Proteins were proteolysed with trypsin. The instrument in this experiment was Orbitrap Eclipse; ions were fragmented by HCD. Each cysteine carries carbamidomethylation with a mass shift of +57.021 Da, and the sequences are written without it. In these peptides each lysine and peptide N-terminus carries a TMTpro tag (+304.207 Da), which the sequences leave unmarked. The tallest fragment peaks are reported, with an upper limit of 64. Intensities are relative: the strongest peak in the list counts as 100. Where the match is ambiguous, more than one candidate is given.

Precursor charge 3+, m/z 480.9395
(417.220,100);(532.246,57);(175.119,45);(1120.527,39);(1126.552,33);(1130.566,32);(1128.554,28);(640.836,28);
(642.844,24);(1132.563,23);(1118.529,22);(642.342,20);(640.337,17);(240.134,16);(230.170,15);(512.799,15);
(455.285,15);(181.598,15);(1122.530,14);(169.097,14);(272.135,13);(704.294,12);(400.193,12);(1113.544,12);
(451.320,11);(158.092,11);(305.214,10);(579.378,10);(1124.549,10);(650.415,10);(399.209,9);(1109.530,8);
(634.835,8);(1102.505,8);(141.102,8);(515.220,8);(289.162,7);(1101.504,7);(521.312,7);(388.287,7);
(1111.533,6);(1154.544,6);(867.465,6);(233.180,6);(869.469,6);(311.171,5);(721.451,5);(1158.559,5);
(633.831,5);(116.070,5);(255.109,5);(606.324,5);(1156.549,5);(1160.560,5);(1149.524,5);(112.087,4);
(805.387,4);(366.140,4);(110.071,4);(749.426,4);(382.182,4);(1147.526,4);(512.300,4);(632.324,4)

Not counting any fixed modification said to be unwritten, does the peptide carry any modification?
Nope.

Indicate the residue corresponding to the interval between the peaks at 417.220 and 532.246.
The step is 115.026; aspartate (D) has residue mass 115.027 and matches it.

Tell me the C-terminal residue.
Arginine, R.

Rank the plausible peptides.
1. KGDDQNR (confidence 0.99)

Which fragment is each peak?
175.12: y1, 289.16: y2, 417.22: y3, 532.25: y4, 704.29: y6, 455.29: b3²⁺, 512.80: b4²⁺, 158.09: y1-NH3, 272.14: y2-NH3, 399.21: y3-H2O, 400.19: y3-NH3, 515.22: y4-NH3, 112.09: immonium R-NH3, 305.21: cleaved tag

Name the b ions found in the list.
b3 and b4.

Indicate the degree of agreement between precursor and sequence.
From the calculated m/z, 480.9399, an error of -0.8 ppm follows.

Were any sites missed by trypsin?
1 found, after K1.

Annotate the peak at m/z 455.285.
The m/z 455.285 peak is b3²⁺, meaning the first 3 residues (KGD), charge 2+.